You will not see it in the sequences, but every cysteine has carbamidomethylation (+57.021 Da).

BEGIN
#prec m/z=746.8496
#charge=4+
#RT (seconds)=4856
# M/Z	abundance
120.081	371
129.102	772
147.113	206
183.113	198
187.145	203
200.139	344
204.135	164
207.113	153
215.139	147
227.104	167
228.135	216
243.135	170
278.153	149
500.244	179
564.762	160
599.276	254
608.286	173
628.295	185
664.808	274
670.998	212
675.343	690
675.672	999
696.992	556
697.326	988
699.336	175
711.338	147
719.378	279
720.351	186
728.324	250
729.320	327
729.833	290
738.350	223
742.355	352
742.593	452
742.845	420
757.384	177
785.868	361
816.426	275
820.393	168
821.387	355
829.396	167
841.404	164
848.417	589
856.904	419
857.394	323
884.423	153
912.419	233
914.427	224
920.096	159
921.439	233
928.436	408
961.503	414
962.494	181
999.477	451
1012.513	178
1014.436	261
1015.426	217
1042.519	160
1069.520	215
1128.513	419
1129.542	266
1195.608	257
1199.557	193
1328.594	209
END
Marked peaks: 129.102 (y1-H2O) | 147.113 (y1) | 200.139 (a2) | 204.135 (y2) | 228.135 (b2) | 500.244 (y9^2+) | 564.762 (y10^2+) | 599.276 (y5) | 628.295 (b10-NH3^2+) | 664.808 (y12^2+) | 728.324 (y6) | 729.320 (y13^2+) | 742.355 (parent-H2O^4+) | 742.593 (parent-NH3^4+) | 742.845 (parent-NH3^4+ M+1) | 785.868 (y14^2+) | 820.393 (b14-NH3^2+) | 821.387 (y15^2+) | 841.404 (y7) | 856.904 (y16^2+) | 884.423 (b15-H2O^2+) | 912.419 (y17-NH3^2+) | 928.436 (y8) | 999.477 (y9) | 1014.436 (b8-NH3) | 1128.513 (y10) | 1199.557 (y11) | 1328.594 (y12)
First choice: QVEQEKCELQAALEEAEASLEHEEGK
Confidence in the match: 50%
Other possibilities: QVEQEKCEIQAALEEAEASLEHEEGK, probability 50%

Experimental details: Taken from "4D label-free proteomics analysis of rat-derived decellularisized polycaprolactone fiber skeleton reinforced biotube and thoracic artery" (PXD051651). The sample derives from Rattus norvegicus. Decellularized scaffolds trypsin-digested; peptides separated on EASY-nLC 1000 nano-UHPLC, NSI ionization, analysed label-free (4D) on Orbitrap Exploris 480. Conditions of this sample: material: decellularized polycaprolactone fiber reinforced biotube. The protease here was trypsin. Fragmentation method: HCD.